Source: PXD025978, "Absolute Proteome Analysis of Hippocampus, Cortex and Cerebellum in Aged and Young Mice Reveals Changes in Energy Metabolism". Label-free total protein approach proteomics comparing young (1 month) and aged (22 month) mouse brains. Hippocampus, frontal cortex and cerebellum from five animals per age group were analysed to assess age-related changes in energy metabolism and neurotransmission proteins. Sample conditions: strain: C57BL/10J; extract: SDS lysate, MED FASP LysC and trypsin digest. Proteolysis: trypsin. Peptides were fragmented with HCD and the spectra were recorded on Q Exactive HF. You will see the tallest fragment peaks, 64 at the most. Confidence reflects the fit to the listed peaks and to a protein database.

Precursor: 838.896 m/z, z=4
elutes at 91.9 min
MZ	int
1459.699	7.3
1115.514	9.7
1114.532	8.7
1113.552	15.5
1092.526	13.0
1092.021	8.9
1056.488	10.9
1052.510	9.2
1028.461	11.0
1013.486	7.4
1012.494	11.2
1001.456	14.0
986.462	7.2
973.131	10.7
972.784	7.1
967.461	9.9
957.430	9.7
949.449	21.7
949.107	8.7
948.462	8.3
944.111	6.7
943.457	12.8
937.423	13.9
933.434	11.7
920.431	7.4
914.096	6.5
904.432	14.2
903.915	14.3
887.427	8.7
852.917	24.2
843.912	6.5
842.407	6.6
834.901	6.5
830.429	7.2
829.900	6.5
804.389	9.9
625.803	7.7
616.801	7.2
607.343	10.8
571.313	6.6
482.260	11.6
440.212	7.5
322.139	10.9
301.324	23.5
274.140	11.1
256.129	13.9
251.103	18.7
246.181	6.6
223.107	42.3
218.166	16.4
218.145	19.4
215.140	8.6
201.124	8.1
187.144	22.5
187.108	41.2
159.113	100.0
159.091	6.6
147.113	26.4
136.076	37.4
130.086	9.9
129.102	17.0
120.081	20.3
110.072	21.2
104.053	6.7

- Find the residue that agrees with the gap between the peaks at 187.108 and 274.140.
  Between the peaks lies a gap of 87.032, matching serine (S), for which the residue mass is 87.032.

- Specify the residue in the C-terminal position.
  The residue is lysine (K).

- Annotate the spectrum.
  147.113 y1 +K, 246.181 y2 +V, 607.343 y5 +PTY, 1012.494 y8 +FEE, 1113.552 y9 +T, 625.803 y10 2+ +H, 804.389 y13 2+ +PPY, 852.917 y14 2+ +P, 904.432 y15 2+ +C, 1001.456 y17 2+ +HG, 949.107 y24 3+, 972.784 y25 3+ +A, 187.108 b2 +SV, 274.140 b3 +S, 129.102 y1-H2O, 130.086 y1-NH3, 616.801 y10-H2O 2+, 843.912 y14-H2O 2+, 256.129 b3-H2O, 159.113 a2, 223.107 internal SY-CO, 251.103 internal SY, 322.139 internal SYA, 110.072 H immonium, 120.081 F immonium, 136.076 Y immonium, 159.091 W immonium, 949.449 y24 3+ M+1

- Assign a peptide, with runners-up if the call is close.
  SVSYASTNLEWLHGCPPPYHTFEEPTYVK
How sure: 0.99
Competing matches: none

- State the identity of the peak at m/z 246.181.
  m/z 246.181 is labelled y2, which refers to the last 2 residues (VK), charge 1+.

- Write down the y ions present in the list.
  y1, y2, y5, y8, y9, y10, y13, y14, y15, y17, y24 and y25.